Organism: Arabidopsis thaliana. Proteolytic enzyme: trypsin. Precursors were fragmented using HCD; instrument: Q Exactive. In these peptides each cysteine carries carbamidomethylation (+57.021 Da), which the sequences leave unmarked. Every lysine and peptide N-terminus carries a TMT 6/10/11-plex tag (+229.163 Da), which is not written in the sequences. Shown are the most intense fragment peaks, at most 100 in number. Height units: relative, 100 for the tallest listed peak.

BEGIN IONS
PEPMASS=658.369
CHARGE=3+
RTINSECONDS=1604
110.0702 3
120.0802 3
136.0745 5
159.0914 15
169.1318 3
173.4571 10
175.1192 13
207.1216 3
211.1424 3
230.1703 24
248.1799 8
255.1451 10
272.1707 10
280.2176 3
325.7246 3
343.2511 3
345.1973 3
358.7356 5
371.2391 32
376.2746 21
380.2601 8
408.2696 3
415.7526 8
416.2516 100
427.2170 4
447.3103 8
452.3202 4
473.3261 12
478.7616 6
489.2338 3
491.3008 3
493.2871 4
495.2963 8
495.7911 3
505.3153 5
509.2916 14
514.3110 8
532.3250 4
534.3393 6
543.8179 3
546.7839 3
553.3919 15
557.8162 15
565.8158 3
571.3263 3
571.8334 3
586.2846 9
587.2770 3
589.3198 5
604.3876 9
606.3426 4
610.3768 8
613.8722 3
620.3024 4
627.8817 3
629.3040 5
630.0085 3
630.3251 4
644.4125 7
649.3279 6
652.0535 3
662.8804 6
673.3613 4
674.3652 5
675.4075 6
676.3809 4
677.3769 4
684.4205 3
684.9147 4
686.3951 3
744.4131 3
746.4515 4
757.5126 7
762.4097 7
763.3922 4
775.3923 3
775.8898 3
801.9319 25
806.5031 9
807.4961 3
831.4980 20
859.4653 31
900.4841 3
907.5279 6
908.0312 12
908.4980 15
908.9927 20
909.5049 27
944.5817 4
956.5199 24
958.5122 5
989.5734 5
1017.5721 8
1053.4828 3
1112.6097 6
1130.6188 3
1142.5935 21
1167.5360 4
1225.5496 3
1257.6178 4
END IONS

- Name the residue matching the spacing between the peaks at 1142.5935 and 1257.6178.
  With a residue mass of 115.0269, aspartate (D) matches the gap of 115.0243.

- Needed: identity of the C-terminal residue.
  Arginine (R).

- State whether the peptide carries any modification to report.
  None.

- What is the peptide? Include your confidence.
  1. KEDWPPLYDVPR - near certain, 99%

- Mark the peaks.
  175.1192 is y1, 272.1707 is y2, 371.2391 is y3, 649.3279 is y5, 762.4097 is y6, 859.4653 is y7, 956.5199 is y8, 478.7616 is y8^2, 1142.5935 is y9, 1257.6178 is y10, 358.7356 is b2^2, 831.4980 is b3, 416.2516 is b3^2, 1017.5721 is b4, 509.2916 is b4^2, 557.8162 is b5^2, 606.3426 is b6^2, 662.8804 is b7^2, 744.4131 is b8^2, 801.9319 is b9^2, 255.1451 is y2-NH3, 620.3024 is y10-H2O^2, 989.5734 is a4, 211.1424 is internal-PL, 489.2338 is internal-PLYD, 586.2846 is internal-PPLYD, 136.0745 is Imm-Y, 159.0914 is Imm-W, 230.1703 is tag ion

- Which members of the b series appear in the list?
  b2, b3, b4, b5, b6, b7, b8 and b9.

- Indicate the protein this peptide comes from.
  AT3g61540/F2A19_140 (F2A19.140, Q9M314), residues 435 to 446; it is shared, with other genes numbering 5.